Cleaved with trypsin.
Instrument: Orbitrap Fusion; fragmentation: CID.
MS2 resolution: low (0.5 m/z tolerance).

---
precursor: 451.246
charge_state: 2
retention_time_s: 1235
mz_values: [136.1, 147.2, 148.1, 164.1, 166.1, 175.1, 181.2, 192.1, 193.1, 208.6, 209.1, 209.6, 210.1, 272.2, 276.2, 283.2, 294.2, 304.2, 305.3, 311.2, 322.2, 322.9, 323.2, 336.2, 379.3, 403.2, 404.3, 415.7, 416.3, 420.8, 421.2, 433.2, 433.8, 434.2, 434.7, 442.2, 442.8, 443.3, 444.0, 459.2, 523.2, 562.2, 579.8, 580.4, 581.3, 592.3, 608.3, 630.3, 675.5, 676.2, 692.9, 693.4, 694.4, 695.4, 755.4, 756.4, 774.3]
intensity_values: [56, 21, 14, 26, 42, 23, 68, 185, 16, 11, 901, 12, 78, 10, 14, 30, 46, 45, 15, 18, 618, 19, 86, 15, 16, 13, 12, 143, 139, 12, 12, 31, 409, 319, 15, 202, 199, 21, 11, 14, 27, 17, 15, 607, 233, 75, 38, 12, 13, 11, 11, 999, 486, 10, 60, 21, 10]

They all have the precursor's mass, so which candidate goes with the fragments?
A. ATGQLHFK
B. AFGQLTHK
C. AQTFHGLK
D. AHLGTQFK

D; AHLGTQFK. How many b and y ions does each candidate match? 8 for A, 5 for B, 3 for C and 12 for D.

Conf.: 0.99
Peak annotations: 693.4 y6, 209.1 b2, 322.2 b3, 580.4 y5, 694.4 y6+i, 581.3 y5+i, 442.2 parent-H2O^2, 192.1 b2-NH3, 415.7 y7^2, 181.2 a2, 755.4 b7, 304.2 b3-H2O, 608.3 b6, 523.2 y4, 147.2 y1, 756.4 b7+i